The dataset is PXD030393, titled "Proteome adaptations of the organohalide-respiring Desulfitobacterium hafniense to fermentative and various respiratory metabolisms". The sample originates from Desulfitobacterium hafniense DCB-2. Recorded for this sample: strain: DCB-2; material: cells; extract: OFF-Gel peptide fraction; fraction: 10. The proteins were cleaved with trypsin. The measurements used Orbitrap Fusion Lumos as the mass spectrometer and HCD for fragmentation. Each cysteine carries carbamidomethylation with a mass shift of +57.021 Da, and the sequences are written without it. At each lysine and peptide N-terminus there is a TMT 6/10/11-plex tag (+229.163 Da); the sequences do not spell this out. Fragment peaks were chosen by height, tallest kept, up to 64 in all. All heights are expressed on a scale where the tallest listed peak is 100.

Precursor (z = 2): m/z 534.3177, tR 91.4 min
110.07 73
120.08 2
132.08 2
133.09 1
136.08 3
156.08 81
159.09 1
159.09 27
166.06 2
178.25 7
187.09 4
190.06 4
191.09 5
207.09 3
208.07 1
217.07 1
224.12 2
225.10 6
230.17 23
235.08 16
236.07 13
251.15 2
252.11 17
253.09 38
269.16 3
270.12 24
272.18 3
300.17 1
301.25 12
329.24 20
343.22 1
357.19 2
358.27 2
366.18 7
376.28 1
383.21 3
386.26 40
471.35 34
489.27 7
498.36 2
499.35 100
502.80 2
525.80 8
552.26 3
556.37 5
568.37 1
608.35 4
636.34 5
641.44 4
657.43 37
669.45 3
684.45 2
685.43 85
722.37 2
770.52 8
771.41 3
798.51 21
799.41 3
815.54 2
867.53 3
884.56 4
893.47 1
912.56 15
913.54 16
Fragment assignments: H immonium (110.07); y1 (156.08); W immonium (159.09); cleaved tag (230.17); y2-H2O (252.11); y2-NH3 (253.09); y2 (270.12); internal-LW-CO (272.18); internal-LW (300.17); a1 (301.25); b1 (329.24); internal-GLW (357.19); a2 (358.27); y3-NH3 (366.18); y3 (383.21); b2 (386.26); a3 (471.35); b3 (499.35); p-NH3 2+ (525.80); y4-NH3 (552.26); a4 (657.43); b4 (685.43); y6-NH3 (722.37); a5 (770.52); b5 (798.51); a6 (884.56); b6 (912.56)
ID: VGLWINH [near certain, 99%]
Formula: C48[13C]4H79N12[15N]O11
Calculated mass: 1066.6127 Da
Precursor mass error: +7.7 ppm
Backbone bonds with an ion: 6 of 6
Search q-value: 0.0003
Protein: NAD kinase (nadK, B8FQ43)
Position in protein: 4-10